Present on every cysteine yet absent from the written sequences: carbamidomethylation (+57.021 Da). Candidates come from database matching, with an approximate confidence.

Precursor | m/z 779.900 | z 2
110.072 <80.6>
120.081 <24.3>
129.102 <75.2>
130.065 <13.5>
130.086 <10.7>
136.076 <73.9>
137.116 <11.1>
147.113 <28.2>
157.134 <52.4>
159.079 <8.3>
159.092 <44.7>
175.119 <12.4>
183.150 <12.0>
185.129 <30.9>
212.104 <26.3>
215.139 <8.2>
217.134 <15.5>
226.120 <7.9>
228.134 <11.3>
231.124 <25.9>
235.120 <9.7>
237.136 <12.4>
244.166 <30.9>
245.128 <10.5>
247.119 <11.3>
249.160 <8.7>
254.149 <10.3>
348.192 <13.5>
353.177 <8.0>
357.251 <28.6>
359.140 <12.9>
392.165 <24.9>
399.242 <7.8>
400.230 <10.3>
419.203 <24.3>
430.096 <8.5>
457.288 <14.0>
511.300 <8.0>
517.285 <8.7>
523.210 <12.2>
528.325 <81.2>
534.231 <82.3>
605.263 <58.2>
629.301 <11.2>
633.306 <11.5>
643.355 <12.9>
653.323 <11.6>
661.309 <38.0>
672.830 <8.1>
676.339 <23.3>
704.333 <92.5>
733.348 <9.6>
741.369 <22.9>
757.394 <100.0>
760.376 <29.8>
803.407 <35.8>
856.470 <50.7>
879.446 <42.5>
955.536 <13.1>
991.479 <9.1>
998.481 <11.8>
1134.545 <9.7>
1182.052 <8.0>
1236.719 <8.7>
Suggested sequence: (+42.01)-WPFMVVNDAGRPK [0.99]
Modified residues: acetylation on the N-terminus | Matched intensity: 30% | Protein's organism: Homo sapiens | Precursor neutral mass: 1557.785 Da | Order not shown by the fragments: W1-M4, G10-R11
Identified fragments: Imm-F (120.081), y1-H2O+ (129.102), y1-NH3+ (130.086), y1+ (147.113), Imm-W (159.092), y2+ (244.166), y4+ (457.288), y5-NH3+ (511.300), y5+ (528.325), y6+ (643.355), y7+ (757.394), y8+ (856.470), y9+ (955.536)

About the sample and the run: This sample is of Homo sapiens origin. Experimental condition: material: eutopic endometrial stromal cells; clinical group: control (no endometriosis); method: SILAC spike-in standard, Q Exactive LC-MS/MS. The spectra were recorded with HCD fragmentation.